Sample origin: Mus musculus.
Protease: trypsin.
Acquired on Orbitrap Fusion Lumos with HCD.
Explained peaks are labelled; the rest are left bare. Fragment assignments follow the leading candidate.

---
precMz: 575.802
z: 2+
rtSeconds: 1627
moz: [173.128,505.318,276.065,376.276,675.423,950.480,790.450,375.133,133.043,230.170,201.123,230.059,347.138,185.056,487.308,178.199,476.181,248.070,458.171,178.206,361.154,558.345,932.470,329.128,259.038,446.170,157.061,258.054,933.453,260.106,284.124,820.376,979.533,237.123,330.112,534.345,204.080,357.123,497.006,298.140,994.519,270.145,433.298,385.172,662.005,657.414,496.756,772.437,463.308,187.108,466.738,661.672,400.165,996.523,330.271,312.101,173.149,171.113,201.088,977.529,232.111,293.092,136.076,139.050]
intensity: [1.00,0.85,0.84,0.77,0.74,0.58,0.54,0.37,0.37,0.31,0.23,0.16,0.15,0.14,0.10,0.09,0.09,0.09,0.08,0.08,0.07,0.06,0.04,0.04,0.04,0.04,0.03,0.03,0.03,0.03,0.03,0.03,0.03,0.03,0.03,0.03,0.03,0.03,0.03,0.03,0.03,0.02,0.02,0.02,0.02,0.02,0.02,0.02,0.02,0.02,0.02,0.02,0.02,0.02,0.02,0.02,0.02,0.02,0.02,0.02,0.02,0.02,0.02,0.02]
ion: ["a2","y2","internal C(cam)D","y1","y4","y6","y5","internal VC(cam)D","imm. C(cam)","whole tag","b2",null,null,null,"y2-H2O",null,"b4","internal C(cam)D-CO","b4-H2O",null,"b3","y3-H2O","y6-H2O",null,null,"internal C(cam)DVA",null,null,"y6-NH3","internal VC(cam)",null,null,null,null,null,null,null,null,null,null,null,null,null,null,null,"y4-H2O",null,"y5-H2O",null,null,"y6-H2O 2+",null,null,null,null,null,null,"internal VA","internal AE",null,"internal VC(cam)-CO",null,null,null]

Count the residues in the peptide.
Number of residues: 8.

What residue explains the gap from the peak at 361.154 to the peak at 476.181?
The residue matching the gap of 115.027 is aspartate (D), residue mass 115.027.

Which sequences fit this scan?
TVC(cam)DVAEK(tmt)
Posterior probability: 0.98

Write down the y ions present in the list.
y1, y2, y4, y5 and y6.

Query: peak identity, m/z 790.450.
The ion y5 gives the peak at m/z 790.450; it corresponds to the last 5 residues (DVAEK), charge 1+.

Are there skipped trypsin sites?
Zero.

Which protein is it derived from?
Perilipin-3 (Plin3, Q9DBG5), residues 58 to 65.